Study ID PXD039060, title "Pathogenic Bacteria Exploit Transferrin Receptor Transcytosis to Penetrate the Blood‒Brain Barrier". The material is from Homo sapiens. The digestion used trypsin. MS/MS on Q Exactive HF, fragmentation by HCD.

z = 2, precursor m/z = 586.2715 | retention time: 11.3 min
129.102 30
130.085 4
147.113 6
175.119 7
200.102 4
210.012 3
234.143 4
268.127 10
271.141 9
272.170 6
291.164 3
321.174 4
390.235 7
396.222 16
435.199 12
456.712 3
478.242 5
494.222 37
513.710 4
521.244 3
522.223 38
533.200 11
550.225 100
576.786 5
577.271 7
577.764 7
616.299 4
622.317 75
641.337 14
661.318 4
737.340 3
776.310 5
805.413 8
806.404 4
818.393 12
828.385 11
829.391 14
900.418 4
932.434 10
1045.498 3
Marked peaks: no ion series assigned
Top hit: no confident match